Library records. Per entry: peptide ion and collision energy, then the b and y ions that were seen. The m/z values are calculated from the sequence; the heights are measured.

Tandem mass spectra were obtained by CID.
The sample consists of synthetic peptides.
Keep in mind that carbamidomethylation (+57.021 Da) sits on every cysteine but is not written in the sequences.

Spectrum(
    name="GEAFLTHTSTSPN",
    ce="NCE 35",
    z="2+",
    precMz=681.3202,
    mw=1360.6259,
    peakList={
    230.114: (41, "y2"),
    258.108: (5, "b3"),
    317.146: (20, "y3"),
    405.177: (5, "b4"),
    418.193: (4, "y4"),
    429.211: (2, "b8^2"),
    472.727: (1, "b9^2"),
    505.225: (4, "y5"),
    518.261: (9, "b5"),
    552.770: (4, "y10^2"),
    566.767: (10, "b11^2"),
    588.288: (16, "y11^2"),
    606.273: (17, "y6"),
    615.293: (15, "b12^2"),
    619.309: (8, "b6"),
    652.810: (4, "y12^2"),
    743.332: (14, "y7"),
    756.367: (10, "b7"),
    844.380: (31, "y8"),
    857.415: (11, "b8"),
    944.447: (20, "b9"),
    957.464: (21, "y9"),
    1045.495: (46, "b10"),
    1104.532: (7, "y10"),
    1132.527: (100, "b11"),
    1175.569: (3, "y11")
}
)

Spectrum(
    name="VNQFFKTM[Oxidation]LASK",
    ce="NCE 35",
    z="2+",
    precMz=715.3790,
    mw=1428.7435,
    peakList={
    214.119: (2, "b2"),
    234.145: (10, "y2"),
    305.182: (8, "y3"),
    342.177: (17, "b3"),
    418.266: (13, "y4"),
    433.232: (3, "b7^2"),
    471.260: (3, "y8^2"),
    489.246: (17, "b4"),
    544.794: (3, "y9^2"),
    563.292: (1, "b9^2"),
    565.301: (11, "y5"),
    598.810: (2, "b10^2"),
    608.823: (100, "y10^2"),
    636.314: (15, "b5"),
    642.326: (3, "b11^2"),
    665.845: (28, "y11^2"),
    666.349: (56, "y6"),
    764.409: (3, "b6"),
    794.444: (30, "y7"),
    865.457: (3, "b7"),
    941.512: (46, "y8"),
    1012.492: (7, "b8"),
    1088.581: (33, "y9"),
    1125.576: (8, "b9"),
    1196.613: (19, "b10"),
    1216.639: (23, "y10"),
    1283.645: (9, "b11")
}
)

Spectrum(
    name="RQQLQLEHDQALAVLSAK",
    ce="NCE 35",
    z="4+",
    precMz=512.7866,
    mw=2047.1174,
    peakList={
    218.150: (1, "y2"),
    259.171: (4, "y5^2"),
    263.658: (3, "b4^2"),
    285.167: (2, "b2"),
    294.689: (5, "y6^2"),
    305.182: (9, "y3"),
    327.688: (4, "b5^2"),
    351.231: (4, "y7^2"),
    383.532: (2, "b9^3"),
    384.230: (2, "b6^2"),
    384.884: (2, "y11^3"),
    386.750: (2, "y8^2"),
    413.226: (8, "b3"),
    418.266: (19, "y4"),
    426.218: (7, "b10^3"),
    427.898: (2, "y12^3"),
    448.751: (2, "b7^2"),
    449.897: (25, "b11^3"),
    450.779: (16, "y9^2"),
    465.593: (3, "y13^3"),
    487.592: (35, "b12^3"),
    517.334: (5, "y5"),
    526.310: (2, "b4"),
    544.294: (10, "b14^3"),
    545.974: (2, "y15^3"),
    576.822: (2, "y11^2"),
    581.988: (8, "b15^3"),
    588.372: (43, "y6"),
    610.999: (3, "b16^3"),
    631.346: (2, "y17^3"),
    634.678: (4, "b17^3"),
    638.823: (10, "b10^2"),
    641.344: (5, "y12^2"),
    654.368: (7, "b5"),
    674.342: (100, "b11^2"),
    697.886: (16, "y13^2"),
    701.456: (6, "y7"),
    730.884: (34, "b12^2"),
    761.915: (9, "y14^2"),
    766.402: (27, "b13^2"),
    767.452: (9, "b6"),
    772.493: (1, "y8"),
    815.937: (8, "b14^2")
}
)

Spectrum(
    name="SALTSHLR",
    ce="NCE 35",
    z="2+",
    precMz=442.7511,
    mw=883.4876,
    peakList={
    159.076: (11, "b2"),
    175.119: (5, "y1"),
    256.651: (2, "y4^2"),
    272.160: (13, "b3"),
    288.203: (10, "y2"),
    307.174: (10, "y5^2"),
    363.716: (100, "y6^2"),
    373.208: (11, "b4"),
    399.235: (13, "y7^2"),
    425.262: (20, "y3"),
    512.294: (44, "y4"),
    597.299: (3, "b6"),
    613.342: (85, "y5"),
    710.383: (7, "b7"),
    726.426: (31, "y6")
}
)

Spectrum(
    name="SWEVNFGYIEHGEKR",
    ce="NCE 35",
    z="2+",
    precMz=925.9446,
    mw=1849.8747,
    peakList={
    274.119: (5, "b2"),
    303.214: (14, "y2"),
    403.161: (13, "b3"),
    432.257: (2, "y3"),
    489.278: (15, "y4"),
    502.230: (5, "b4"),
    544.778: (2, "y9^2"),
    616.273: (3, "b5"),
    618.312: (7, "y10^2"),
    626.337: (48, "y5"),
    675.333: (20, "y11^2"),
    681.809: (2, "b11^2"),
    710.320: (2, "b12^2"),
    724.868: (45, "y12^2"),
    755.379: (43, "y6"),
    763.341: (10, "b6"),
    789.389: (100, "y13^2"),
    820.362: (3, "b7"),
    838.889: (2, "b14^2"),
    868.464: (34, "y7"),
    882.429: (7, "y14^2"),
    983.426: (3, "b8"),
    1031.527: (19, "y8"),
    1088.548: (81, "y9"),
    1096.510: (5, "b9"),
    1225.552: (5, "b10"),
    1235.617: (36, "y10"),
    1349.660: (42, "y11"),
    1362.611: (19, "b11"),
    1419.633: (2, "b12"),
    1448.728: (7, "y12"),
    1548.675: (21, "b13"),
    1577.771: (24, "y13"),
    1676.770: (14, "b14")
}
)

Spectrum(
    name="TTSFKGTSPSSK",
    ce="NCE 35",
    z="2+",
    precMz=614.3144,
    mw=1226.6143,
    peakList={
    203.103: (6, "b2"),
    234.145: (5, "y2"),
    290.135: (2, "b3"),
    321.177: (2, "y3"),
    396.217: (7, "y8^2"),
    418.230: (24, "y4"),
    437.203: (4, "b4"),
    469.751: (12, "y9^2"),
    505.262: (14, "y5"),
    513.267: (78, "y10^2"),
    541.262: (1, "b11^2"),
    563.791: (22, "y11^2"),
    565.298: (12, "b5"),
    606.309: (54, "y6"),
    622.320: (2, "b6"),
    663.331: (100, "y7"),
    723.367: (7, "b7"),
    791.426: (35, "y8"),
    810.399: (14, "b8"),
    907.452: (1, "b9"),
    938.494: (20, "y9"),
    994.484: (5, "b10"),
    1025.526: (28, "y10"),
    1081.516: (7, "b11")
}
)

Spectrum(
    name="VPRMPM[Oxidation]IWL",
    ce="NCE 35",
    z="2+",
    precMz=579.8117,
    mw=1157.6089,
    peakList={
    318.181: (18, "y2"),
    353.230: (2, "b3"),
    364.683: (2, "b6^2"),
    421.225: (8, "b7^2"),
    431.265: (3, "y3"),
    484.270: (6, "b4"),
    514.264: (100, "b8^2"),
    530.278: (11, "y8^2"),
    675.353: (4, "y5"),
    728.358: (9, "b6"),
    806.394: (2, "y6"),
    841.442: (45, "b7"),
    962.495: (1, "y7"),
    1027.522: (2, "b8")
}
)

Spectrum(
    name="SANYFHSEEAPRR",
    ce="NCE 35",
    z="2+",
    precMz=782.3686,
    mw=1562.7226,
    peakList={
    273.119: (6, "b3"),
    331.220: (6, "y2"),
    379.201: (2, "y6^2"),
    404.175: (3, "b7^2"),
    422.717: (13, "y7^2"),
    428.273: (17, "y3"),
    436.183: (19, "b4"),
    468.696: (9, "b8^2"),
    491.247: (18, "y8^2"),
    499.310: (71, "y4"),
    533.217: (4, "b9^2"),
    564.781: (13, "y9^2"),
    568.736: (9, "b10^2"),
    583.251: (8, "b5"),
    617.262: (2, "b11^2"),
    628.353: (46, "y5"),
    646.313: (32, "y10^2"),
    695.313: (20, "b12^2"),
    703.334: (32, "y11^2"),
    720.310: (58, "b6"),
    738.853: (100, "y12^2"),
    757.395: (9, "y6"),
    807.342: (29, "b7"),
    844.427: (20, "y7"),
    936.385: (28, "b8"),
    981.486: (20, "y8"),
    1065.427: (80, "b9"),
    1128.554: (14, "y9"),
    1136.464: (33, "b10"),
    1233.517: (4, "b11"),
    1291.618: (3, "y10"),
    1389.618: (52, "b12")
}
)

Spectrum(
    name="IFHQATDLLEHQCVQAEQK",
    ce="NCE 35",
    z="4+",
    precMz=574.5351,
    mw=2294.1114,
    peakList={
    199.613: (1, "b3^2"),
    261.160: (2, "b2"),
    275.171: (8, "y2"),
    299.161: (2, "b5^2"),
    302.158: (3, "y5^2"),
    349.685: (4, "b6^2"),
    351.693: (2, "y6^2"),
    398.219: (7, "b3"),
    404.214: (5, "y3"),
    407.198: (17, "b7^2"),
    431.708: (3, "y7^2"),
    435.891: (1, "b11^3"),
    457.222: (11, "y11^3"),
    463.740: (26, "b8^2"),
    475.251: (47, "y4"),
    478.577: (3, "b12^3"),
    494.917: (14, "y12^3"),
    495.737: (9, "y8^2"),
    520.282: (23, "b9^2"),
    526.277: (8, "b4"),
    531.921: (25, "b13^3"),
    533.259: (9, "y13^3"),
    564.267: (13, "y9^2"),
    566.942: (7, "y14^3"),
    597.314: (5, "b5"),
    603.310: (54, "y5"),
    607.630: (11, "b15^3"),
    628.788: (68, "y10^2"),
    631.309: (9, "b16^3"),
    633.307: (3, "y16^3"),
    653.333: (6, "b11^2"),
    674.323: (4, "b17^3"),
    678.994: (8, "y17^3"),
    685.330: (100, "y11^2"),
    698.362: (6, "b6"),
    702.378: (7, "y6"),
    717.009: (4, "b18^3"),
    717.362: (10, "b12^2"),
    728.016: (37, "y18^3"),
    741.872: (37, "y12^2"),
    797.378: (49, "b13^2"),
    799.386: (35, "y13^2"),
    813.389: (20, "b7"),
    846.912: (30, "b14^2"),
    849.909: (15, "y14^2"),
    862.409: (3, "y7"),
    885.428: (2, "y15^2"),
    910.941: (11, "b15^2"),
    926.473: (15, "b8"),
    946.460: (4, "b16^2"),
    949.457: (2, "y16^2"),
    990.467: (2, "y8")
}
)

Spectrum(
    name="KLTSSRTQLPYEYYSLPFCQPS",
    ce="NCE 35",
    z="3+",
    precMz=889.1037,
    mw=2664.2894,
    peakList={
    508.298: (3, "b9^2"),
    638.260: (2, "y5"),
    702.878: (3, "b12^2"),
    735.313: (35, "y6"),
    774.447: (2, "b7"),
    784.409: (9, "b13^2"),
    848.397: (4, "y7"),
    865.941: (11, "b14^2"),
    909.457: (5, "b15^2"),
    935.429: (3, "y8"),
    965.999: (86, "b16^2"),
    1014.525: (3, "b17^2"),
    1015.589: (2, "b9"),
    1088.060: (10, "b18^2"),
    1098.492: (3, "y9"),
    1168.075: (15, "b19^2"),
    1232.104: (100, "b20^2"),
    1650.714: (2, "y13")
}
)